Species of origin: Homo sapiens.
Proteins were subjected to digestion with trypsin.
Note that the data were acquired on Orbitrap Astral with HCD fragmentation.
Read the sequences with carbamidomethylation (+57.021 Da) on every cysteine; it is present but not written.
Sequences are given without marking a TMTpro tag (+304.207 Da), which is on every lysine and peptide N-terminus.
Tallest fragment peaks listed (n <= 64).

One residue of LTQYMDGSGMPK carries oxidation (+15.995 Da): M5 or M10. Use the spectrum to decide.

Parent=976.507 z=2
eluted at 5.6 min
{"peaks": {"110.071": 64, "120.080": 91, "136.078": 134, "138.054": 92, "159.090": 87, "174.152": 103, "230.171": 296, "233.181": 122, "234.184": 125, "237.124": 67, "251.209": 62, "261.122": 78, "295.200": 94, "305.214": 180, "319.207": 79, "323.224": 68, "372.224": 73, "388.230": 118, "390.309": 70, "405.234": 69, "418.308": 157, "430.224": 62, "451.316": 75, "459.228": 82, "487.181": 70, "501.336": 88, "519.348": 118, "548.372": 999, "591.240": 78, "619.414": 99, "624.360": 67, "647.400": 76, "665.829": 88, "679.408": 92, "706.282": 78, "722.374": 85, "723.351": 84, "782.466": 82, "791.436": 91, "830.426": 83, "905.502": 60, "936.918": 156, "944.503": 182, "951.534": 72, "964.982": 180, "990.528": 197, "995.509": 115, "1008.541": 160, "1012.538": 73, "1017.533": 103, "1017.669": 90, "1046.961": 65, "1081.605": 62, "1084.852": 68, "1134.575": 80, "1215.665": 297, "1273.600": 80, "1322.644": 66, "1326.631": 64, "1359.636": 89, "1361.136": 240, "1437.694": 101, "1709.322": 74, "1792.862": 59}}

The ions y3 at 679.408, y7 at 995.509 and b9 at 1273.600 fit M5 and not M10. The site turns out to be M5: LTQYM[Oxidation]DGSGMPK.

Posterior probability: 99%
Fragment annotation: 548.37: y2 | 944.50: prec-CH4SO++ | 305.21: cleaved tag | 519.35: b2 | 995.51: y7 | 1437.69: b11-CH4SO | 619.41: a3 | 679.41: y3 | 501.34: b2-H2O | 1273.60: b9 | 647.40: b3 | 451.32: y1